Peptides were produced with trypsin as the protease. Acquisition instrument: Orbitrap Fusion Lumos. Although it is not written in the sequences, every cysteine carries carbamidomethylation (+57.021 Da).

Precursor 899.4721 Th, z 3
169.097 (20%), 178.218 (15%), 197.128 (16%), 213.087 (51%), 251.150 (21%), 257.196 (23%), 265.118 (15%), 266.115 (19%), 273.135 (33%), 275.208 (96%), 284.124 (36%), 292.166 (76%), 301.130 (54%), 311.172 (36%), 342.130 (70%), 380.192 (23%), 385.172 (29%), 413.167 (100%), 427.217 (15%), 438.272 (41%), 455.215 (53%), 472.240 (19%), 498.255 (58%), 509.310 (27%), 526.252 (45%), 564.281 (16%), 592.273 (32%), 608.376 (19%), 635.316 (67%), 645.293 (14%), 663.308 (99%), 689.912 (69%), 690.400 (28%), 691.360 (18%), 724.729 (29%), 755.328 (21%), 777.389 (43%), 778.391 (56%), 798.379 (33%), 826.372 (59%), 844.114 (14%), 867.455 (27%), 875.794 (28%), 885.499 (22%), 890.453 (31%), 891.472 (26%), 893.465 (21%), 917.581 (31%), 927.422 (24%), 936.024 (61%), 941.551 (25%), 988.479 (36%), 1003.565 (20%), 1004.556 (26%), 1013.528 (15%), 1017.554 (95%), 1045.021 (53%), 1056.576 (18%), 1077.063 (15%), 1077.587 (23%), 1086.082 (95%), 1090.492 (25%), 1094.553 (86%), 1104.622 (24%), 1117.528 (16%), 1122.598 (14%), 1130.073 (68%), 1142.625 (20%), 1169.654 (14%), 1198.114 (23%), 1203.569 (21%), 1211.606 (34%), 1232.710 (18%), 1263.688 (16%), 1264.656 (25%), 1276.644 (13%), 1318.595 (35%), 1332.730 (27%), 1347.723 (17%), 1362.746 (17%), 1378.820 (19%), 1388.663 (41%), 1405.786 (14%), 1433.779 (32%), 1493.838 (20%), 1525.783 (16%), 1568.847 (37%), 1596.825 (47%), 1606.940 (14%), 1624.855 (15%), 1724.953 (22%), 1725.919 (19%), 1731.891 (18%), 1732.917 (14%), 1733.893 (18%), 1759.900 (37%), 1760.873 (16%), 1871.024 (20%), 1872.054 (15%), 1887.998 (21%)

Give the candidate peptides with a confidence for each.
APDELHYTYLDTFGRPVIVAYKK [95%]

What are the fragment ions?
275.208 (y(2)+); 438.272 (y(3)+); 509.310 (y(4)+); 608.376 (y(5)+); 917.581 (y(8)+); 1378.820 (y(12)+); 689.912 (y(12)++); 1493.838 (y(13)+); 1606.940 (y(14)+); 885.499 (y(15)++); 1871.024 (y(16)+); 936.024 (y(16)++); 1017.554 (y(17)++); 1086.082 (y(18)++); 1142.625 (y(19)++); 1264.656 (y(21)++); 875.794 (y(22)+++); 169.097 (b(2)+); 284.124 (b(3)+); 413.167 (b(4)+); 526.252 (b(5)+); 663.308 (b(6)+); 826.372 (b(7)+); 927.422 (b(8)+); 1090.492 (b(9)+); 1203.569 (b(10)+); 1318.595 (b(11)+); 988.479 (b(17)++); 1045.021 (b(18)++); 1094.553 (b(19)++); 1130.073 (b(20)++); 1211.606 (b(21)++); 257.196 (y(2)-H2O+); 266.115 (b(3)-H2O+); 645.293 (b(6)-H2O+); 385.172 (a(4)+); 498.255 (a(5)+); 635.316 (a(6)+); 798.379 (a(7)+); 893.465 (parent-H2O+++); 197.128 (PV internal); 213.087 (PD internal); 251.150 (LH internal); 265.118 (YT internal); 273.135 (HY-CO internal); 292.166 (YK internal); 301.130 (HY internal); 342.130 (PDE internal); 380.192 (ELH internal); 455.215 (PDEL internal); 592.273 (PDELH internal)